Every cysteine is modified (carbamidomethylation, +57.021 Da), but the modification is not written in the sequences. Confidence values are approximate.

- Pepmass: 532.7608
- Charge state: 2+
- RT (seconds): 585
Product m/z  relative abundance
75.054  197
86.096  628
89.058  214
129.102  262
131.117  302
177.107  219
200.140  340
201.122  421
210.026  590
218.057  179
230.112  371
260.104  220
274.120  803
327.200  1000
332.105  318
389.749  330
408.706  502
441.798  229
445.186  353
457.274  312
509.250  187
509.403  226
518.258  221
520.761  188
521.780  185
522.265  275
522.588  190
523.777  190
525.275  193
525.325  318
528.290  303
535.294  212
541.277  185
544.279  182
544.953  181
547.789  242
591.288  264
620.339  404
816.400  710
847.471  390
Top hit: GCNLYVKPN
Estimated probability: 98%
Formula: C46H73N13O14S | Share of listed intensity explained: 23% | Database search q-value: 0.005 | From protein: Sperm acrosome associated 5 (LOC100061578, F6YP75) | Residues: 146-154 | Precursor neutral mass: 1063.507 Da
Peak assignments: 230.11 is y2 | 457.27 is y4 | 620.34 is y5 | 847.47 is y7 | 218.06 is b2 | 332.11 is b3 | 445.19 is b4 | 86.10 is imm. L/I

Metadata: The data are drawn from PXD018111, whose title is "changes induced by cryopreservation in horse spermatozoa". Sample from Equus caballus. Experimental condition: material: spermatozoa; method: UHPLC-Q-TOF MS/MS, positive mode. Protease: trypsin. Dissociation method: CID.